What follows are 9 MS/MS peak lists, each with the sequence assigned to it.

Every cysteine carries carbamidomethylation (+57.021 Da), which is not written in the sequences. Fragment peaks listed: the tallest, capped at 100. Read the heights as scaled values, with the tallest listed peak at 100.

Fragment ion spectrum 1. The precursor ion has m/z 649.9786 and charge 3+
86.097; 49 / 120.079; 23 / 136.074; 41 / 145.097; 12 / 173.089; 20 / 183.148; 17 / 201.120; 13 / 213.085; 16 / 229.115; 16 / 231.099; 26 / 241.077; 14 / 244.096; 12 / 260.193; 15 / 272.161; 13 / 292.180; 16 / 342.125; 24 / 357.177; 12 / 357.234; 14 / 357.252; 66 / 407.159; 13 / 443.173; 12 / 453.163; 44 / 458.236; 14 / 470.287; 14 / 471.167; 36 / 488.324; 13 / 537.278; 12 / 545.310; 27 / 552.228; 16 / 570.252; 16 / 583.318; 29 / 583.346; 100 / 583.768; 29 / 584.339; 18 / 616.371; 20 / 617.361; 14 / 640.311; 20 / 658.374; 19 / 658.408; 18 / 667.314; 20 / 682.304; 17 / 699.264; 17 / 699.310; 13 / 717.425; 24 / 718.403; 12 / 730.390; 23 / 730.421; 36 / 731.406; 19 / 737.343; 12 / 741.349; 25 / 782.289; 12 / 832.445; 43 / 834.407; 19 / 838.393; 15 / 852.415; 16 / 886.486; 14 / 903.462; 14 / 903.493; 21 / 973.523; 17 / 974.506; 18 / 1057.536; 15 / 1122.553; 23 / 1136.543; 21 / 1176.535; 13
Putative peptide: [Gln->pyro-Glu]-QETEVELYNEFPEPIK - probable, 90%
Chemical formula: C89H130N18O31 | Backbone bonds with an ion: 7 of 15 | Source protein: Ras-related protein Rab-7a (RAB7A, P51149) | Position in protein: 176-191 | Order not fixed by the main ion series: Q1-T3, V5-L7, Y8-E10, P12-E13, I15-K16
Peak identities: imm L/I at 86.10 | imm F at 120.08 | imm Y at 136.07 | a2 at 213.09 | y2 at 260.19 | y5(2+) at 292.18 | b3 at 342.13 | y3 at 357.25 | a4 at 443.17 | b4-18 at 453.16 | b4 at 471.17 | b5-18 at 552.23 | y5 at 583.35 | y12-18(2+) at 730.39 | y6 at 730.42 | y9 at 1136.54

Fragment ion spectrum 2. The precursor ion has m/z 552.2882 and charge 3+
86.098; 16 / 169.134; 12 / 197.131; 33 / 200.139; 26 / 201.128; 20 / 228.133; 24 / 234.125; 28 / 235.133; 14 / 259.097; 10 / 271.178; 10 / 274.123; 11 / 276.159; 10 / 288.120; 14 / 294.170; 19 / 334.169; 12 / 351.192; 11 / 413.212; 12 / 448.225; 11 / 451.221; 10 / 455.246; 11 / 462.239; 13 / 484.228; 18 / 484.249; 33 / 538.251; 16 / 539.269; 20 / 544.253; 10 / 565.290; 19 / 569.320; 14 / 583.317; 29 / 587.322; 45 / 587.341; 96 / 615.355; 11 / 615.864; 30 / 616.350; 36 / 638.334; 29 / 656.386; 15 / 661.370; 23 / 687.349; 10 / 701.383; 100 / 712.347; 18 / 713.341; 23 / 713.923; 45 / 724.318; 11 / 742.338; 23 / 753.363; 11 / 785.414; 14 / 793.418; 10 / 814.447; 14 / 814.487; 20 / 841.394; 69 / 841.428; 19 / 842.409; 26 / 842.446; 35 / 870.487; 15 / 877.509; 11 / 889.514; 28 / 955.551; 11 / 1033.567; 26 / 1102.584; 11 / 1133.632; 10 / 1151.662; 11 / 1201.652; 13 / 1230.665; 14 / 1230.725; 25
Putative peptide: EEPVTADVINPMALR - probable, 90%
Chemical formula: C71H119N19O24S | Backbone bonds with an ion: 5 of 14 | Source protein: U4/U6.U5 tri-snRNP-associated protein 1 (SART1, O43290) | Position in protein: 148-162 | Order not fixed by the main ion series: P3-D7, P11-R15
Peak identities: imm L/I at 86.10 | b2 at 259.10 | y2-17 at 271.18 | TAD internal at 288.12 | y5(2+) at 294.17 | y6(2+) at 351.19 | b5-18 at 538.25 | y5 at 587.34 | y6 at 701.38 | b7-18 at 724.32 | b7 at 742.34 | y7 at 814.45 | b8 at 841.39

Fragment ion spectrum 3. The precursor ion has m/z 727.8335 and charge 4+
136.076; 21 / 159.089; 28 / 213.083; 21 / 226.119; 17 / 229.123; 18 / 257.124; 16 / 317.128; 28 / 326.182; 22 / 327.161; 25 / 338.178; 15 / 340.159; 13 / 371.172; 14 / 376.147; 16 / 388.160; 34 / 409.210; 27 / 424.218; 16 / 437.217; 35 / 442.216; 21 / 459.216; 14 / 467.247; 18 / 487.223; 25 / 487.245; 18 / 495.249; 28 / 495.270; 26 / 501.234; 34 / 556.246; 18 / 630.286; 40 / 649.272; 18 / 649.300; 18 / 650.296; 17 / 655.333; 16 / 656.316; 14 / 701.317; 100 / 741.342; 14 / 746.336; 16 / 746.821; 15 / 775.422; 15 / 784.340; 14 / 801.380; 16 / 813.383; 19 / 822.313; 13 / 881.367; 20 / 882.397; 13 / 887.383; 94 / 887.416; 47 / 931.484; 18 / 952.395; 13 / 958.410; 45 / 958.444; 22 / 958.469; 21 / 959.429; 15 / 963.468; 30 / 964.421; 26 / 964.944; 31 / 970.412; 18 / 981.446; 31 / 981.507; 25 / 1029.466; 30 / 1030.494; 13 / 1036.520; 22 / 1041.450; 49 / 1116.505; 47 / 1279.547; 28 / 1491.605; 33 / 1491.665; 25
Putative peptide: MGQAVPAPTGAPPGGQPDYSAAWAEYYR - probable, 90%
Chemical formula: C131H186N34O40S | Backbone bonds with an ion: 12 of 27 | Source protein: Far upstream element-binding protein 1 (FUBP1, Q96AE4) | Position in protein: 593-620 | Order not fixed by the main ion series: M1-Q3, V5-A7, P8-A11, P12-Q16, P17-Y19, E25-Y26, Y27-R28
Peak identities: imm Y at 136.08 | GAP internal at 226.12 | GQA internal at 257.12 | b3 at 317.13 | y2 at 338.18 | PGGQ internal at 340.16 | PDY internal at 376.15 | b4 at 388.16 | PAPTG internal at 424.22 | y4 at 630.29 | b7 at 655.33 | y5 at 701.32 | y12(2+) at 746.34 | y6 at 887.42 | y7 at 958.44 | b11-18 at 963.47 | y17(2+) at 964.42 | y8 at 1029.47 | y9 at 1116.51 | y12 at 1491.67

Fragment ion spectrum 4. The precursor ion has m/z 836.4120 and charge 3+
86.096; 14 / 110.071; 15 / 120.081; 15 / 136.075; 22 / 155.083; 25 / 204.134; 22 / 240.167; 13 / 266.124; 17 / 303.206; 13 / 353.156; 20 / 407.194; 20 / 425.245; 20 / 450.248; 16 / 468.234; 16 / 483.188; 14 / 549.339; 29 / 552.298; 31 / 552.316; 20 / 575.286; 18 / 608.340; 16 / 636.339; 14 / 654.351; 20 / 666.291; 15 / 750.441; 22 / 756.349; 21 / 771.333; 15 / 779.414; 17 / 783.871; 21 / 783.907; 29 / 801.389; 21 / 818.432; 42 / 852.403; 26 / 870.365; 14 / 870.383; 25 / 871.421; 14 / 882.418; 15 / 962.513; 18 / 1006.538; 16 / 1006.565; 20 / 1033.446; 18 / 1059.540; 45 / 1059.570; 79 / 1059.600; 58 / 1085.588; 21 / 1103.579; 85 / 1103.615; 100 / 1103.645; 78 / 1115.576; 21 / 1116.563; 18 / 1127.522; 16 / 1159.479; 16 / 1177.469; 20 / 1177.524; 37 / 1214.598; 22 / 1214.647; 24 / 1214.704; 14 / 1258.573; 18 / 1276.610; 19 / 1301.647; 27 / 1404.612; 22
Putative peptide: YGGPPPDSVYSGVQPGIGTEVFVGK - probable, 90%
Chemical formula: C115H171N27O36 | Backbone bonds with an ion: 11 of 24 | Source protein: Heterogeneous nuclear ribonucleoprotein R (HNRNPR, O43390) | Position in protein: 147-171 | Order not fixed by the main ion series: Y1-G3, P4-S8, S11-G12, V13-Q14, G16-G18, T19-E20, V21-F22, G24-K25
Peak identities: imm L/I at 86.10 | imm F at 120.08 | imm Y at 136.08 | y2 at 204.13 | y3 at 303.21 | PPPD internal at 407.19 | y5 at 549.34 | y11(2+) at 552.32 | b7-18 at 666.29 | b8 at 771.33 | y7 at 779.41 | y8-18 at 818.43 | b9-18 at 852.40 | b9 at 870.38 | y10 at 1006.57 | b10 at 1033.45 | y11-18 at 1085.59 | y11 at 1103.62 | y22(2+) at 1115.58 | b12 at 1177.52 | y12-17 at 1214.65 | b13-18 at 1258.57

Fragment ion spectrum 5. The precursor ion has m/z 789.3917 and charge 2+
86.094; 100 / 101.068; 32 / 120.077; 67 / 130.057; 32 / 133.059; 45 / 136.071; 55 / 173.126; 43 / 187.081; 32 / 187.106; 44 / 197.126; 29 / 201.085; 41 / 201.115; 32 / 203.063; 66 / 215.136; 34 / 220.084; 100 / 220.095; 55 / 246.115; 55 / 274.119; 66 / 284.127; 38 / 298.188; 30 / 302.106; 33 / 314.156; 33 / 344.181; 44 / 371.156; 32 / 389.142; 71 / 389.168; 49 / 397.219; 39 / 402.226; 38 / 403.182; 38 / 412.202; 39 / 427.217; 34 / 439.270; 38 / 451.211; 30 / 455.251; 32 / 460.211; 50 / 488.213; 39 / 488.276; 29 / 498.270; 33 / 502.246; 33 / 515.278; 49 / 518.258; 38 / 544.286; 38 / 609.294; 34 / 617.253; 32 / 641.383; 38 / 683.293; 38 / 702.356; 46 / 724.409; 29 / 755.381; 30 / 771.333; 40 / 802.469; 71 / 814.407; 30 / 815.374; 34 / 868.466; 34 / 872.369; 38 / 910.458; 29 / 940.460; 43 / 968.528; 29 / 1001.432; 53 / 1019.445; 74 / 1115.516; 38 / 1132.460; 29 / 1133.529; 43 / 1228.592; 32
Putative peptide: SWDVETATELLLSN - secure, 99%
Chemical formula: C69H108N16O26 | Backbone bonds with an ion: 7 of 13 | Source protein: Ubiquitin-conjugating enzyme E2 K (UBE2K, P61086) | Position in protein: 187-200 | Order not fixed by the main ion series: S1-W2, T6-E9
Peak identities: imm L/I at 86.09 | y1 at 133.06 | y2-17 at 203.06 | y2 at 220.10 | b2 at 274.12 | TEL internal at 344.18 | b3 at 389.14 | ETAT internal at 403.18 | b4 at 488.21 | b5 at 617.25 | b7-18 at 771.33 | b8-18 at 872.37 | b9-18 at 1001.43 | b9 at 1019.45

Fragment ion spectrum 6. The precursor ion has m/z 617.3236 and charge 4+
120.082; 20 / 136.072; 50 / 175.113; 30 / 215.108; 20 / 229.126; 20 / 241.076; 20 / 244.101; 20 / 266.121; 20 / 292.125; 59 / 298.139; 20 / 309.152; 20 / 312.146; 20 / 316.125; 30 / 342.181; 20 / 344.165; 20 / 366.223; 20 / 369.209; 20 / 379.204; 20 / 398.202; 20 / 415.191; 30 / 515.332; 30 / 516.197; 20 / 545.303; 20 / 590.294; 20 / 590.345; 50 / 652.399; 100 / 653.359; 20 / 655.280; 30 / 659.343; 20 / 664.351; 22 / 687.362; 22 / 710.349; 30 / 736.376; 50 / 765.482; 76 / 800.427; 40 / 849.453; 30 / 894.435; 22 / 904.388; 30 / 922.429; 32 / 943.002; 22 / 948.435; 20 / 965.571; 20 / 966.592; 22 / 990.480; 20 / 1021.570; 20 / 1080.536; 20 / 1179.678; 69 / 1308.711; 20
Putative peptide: LEGQGPATLYQEVDEAIHQLVR - probable, 90%
Chemical formula: C108H172N30O36 | Backbone bonds with an ion: 8 of 21 | Source protein: Rho guanine nucleotide exchange factor 40 (ARHGEF40, Q8TER5) | Position in protein: 750-771 | Order not fixed by the main ion series: L1-P6, A7-L9, Y10-Q11, V13-D14, E15-A16, Q19-R22
Peak identities: VDEA internal at 415.19 | y4 at 515.33 | y10(2+) at 590.35 | y5 at 652.40 | b8-18 at 736.38 | y6 at 765.48 | y13(2+) at 800.43 | b9-18 at 849.45 | y16(2+) at 943.00 | y8 at 965.57 | y10 at 1179.68 | y11 at 1308.71

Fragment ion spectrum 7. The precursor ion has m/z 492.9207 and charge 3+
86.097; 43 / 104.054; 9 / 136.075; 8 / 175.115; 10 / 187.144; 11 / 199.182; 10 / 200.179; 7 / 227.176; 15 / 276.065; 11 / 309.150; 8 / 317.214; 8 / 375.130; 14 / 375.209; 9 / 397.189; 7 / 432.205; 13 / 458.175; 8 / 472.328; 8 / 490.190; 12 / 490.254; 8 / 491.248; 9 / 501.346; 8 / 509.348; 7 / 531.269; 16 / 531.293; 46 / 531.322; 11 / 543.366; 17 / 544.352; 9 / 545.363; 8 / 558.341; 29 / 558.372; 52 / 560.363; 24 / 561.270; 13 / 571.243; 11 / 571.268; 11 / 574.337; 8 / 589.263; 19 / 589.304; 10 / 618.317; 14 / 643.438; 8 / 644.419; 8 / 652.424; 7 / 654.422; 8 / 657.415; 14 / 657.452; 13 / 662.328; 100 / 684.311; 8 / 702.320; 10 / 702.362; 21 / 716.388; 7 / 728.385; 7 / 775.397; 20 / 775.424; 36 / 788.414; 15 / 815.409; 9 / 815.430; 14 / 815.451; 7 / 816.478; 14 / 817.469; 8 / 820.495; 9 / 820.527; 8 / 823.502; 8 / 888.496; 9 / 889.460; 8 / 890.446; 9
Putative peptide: TLCDVILMVQER - probable, 90%
Chemical formula: C62H109N17O20S2 | Backbone bonds with an ion: 5 of 11 | Source protein: Kelch-like protein 7 (KLHL7, Q8IXQ5) | Position in protein: 42-53 | Order not fixed by the main ion series: T1-D4, V9-R12
Peak identities: imm L/I at 86.10 | imm M at 104.05 | a2 at 187.14 | CDV internal at 375.13 | b4 at 490.19 | y4 at 531.29 | a5 at 561.27 | b5-18 at 571.24 | b5 at 589.26 | y5 at 662.33 | b6 at 702.36 | y6 at 775.42 | b7 at 815.43 | y7 at 888.50

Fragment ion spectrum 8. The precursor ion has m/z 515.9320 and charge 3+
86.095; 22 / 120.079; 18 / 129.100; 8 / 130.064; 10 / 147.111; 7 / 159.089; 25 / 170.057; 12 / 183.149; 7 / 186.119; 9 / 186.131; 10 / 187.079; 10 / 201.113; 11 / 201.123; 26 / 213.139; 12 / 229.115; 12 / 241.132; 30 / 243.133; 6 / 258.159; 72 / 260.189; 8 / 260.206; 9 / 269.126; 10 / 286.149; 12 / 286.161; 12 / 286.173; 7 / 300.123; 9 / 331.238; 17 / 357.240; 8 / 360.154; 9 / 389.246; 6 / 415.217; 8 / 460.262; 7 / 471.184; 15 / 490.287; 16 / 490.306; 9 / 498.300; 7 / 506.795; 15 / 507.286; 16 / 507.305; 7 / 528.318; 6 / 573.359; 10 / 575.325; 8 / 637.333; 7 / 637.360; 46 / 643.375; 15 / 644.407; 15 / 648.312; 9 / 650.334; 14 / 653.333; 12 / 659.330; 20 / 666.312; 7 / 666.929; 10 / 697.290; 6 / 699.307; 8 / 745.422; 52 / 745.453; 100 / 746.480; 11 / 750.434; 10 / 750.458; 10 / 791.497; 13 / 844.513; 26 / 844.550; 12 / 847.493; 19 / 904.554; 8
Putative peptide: VEPSDNGPLFTELK - secure, 99%
Chemical formula: C69H108N16O24 | Backbone bonds with an ion: 7 of 13 | Source protein: Serine/threonine-protein kinase VRK1 (VRK1, Q99986) | Position in protein: 72-85 | Order not fixed by the main ion series: V1-E2, P3-G7, E12-L13
Peak identities: imm L/I at 86.10 | imm F at 120.08 | y1 at 147.11 | y3-18(2+) at 186.12 | a2 at 201.12 | b2 at 229.12 | NGP internal at 269.13 | y3 at 389.25 | PSDNG internal at 471.18 | y4 at 490.29 | y5 at 637.36 | y12-18(2+) at 650.33 | y12(2+) at 659.33 | b7 at 699.31 | y6 at 750.43 | y7 at 847.49

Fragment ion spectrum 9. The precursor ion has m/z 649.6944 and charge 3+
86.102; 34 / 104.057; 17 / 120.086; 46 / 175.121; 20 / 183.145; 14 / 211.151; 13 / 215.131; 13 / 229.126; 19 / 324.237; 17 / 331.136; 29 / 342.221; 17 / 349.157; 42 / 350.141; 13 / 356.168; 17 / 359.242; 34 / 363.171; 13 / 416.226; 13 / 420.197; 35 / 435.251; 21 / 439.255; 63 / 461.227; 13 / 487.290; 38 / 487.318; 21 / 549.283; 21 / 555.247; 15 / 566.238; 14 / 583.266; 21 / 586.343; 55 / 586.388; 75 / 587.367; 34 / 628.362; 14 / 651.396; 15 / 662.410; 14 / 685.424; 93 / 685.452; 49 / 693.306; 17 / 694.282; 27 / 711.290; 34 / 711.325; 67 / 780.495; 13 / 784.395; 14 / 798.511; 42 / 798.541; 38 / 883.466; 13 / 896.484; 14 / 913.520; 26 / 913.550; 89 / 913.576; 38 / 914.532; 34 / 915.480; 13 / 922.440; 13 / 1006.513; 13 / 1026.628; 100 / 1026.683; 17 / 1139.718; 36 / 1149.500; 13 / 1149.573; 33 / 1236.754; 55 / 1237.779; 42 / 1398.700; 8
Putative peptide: NSFAYQPLLDLVVQLAR - secure, 99%
Chemical formula: C90H143N23O25 | Backbone bonds with an ion: 10 of 16 | Source protein: Small subunit processome component 20 homolog (UTP20, O75691) | Position in protein: 100-116 | Order not fixed by the main ion series: N1-F3, A4-Q6, L15-A16
Peak identities: y1 at 175.12 | y2-17 at 229.13 | b3-18 at 331.14 | b3 at 349.16 | y3 at 359.24 | PLLD internal at 439.26 | y4 at 487.29 | y6 at 685.42 | b6-18 at 693.31 | b6-17 at 694.28 | y7 at 798.51 | y8 at 913.55 | y9 at 1026.63 | y10 at 1139.72 | b10 at 1149.57 | y11 at 1236.75

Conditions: Sample species: Homo sapiens. Proteolysis was carried out with trypsin. MS/MS acquired on TripleTOF 5600.